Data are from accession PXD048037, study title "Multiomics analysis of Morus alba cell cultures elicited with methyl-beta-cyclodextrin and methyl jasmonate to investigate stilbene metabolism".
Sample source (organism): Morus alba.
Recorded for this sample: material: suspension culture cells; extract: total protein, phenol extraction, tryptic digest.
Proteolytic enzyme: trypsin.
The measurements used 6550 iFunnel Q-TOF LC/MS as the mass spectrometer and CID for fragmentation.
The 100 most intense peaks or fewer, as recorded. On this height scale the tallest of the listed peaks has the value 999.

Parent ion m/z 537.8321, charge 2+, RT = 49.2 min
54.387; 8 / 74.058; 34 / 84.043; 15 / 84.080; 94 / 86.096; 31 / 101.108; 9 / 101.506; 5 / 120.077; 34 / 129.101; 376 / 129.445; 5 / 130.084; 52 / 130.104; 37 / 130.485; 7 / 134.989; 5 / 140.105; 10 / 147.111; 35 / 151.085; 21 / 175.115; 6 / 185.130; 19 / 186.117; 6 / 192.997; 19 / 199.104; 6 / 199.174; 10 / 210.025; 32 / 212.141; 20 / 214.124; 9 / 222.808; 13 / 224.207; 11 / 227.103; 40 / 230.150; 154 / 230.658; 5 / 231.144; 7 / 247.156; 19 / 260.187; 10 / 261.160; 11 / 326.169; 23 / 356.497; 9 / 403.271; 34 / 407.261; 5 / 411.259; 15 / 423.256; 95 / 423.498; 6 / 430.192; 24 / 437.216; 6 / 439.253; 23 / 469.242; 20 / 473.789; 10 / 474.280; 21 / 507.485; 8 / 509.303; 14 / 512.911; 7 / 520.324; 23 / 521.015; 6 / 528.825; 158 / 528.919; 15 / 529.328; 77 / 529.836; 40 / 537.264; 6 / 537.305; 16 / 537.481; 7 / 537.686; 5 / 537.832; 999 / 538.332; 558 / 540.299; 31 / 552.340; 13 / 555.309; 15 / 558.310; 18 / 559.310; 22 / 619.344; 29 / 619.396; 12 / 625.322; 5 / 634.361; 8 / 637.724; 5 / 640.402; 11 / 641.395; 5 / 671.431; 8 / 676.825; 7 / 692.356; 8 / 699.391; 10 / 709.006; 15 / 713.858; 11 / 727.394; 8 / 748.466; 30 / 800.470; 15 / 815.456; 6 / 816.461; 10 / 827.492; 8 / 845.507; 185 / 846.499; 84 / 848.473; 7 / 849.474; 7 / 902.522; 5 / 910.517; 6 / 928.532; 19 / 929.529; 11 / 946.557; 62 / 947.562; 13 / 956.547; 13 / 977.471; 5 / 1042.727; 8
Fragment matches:
74.06	Imm-T
84.04	Imm-E-H2O
84.08	Imm-K-NH3
86.10	Imm-L/I
101.11	a1
129.10	y1-H2O
130.08	y1-NH3
130.10	y1-H2O+i
147.11	y1
212.14	b2-H2O
230.15	b2
326.17	PEV internal
407.26	y3
423.26	y7(2+)
439.25	PEVI internal
473.79	y8(2+)
528.83	prec-H2O(2+)
529.33	prec-H2O(2+)+i
555.31	b5
748.47	y6
815.46	b7
827.49	y7-H2O
845.51	y7
910.52	b8-H2O
928.53	b8
929.53	b8+i
946.56	y8
947.56	y8+i
Top candidate: KTPEVIFLK
Probability: 99%
Molecular formula: C52H87N11O13
Explained intensity: 39%
Backbone bonds with an ion: 7 of 8
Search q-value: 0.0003
Source protein: Thioredoxin H-type 1 (L484_021898, W9S3Z3)
Precursor neutral mass: 1073.650 Da
Order not fixed by the main ion series: E4-V5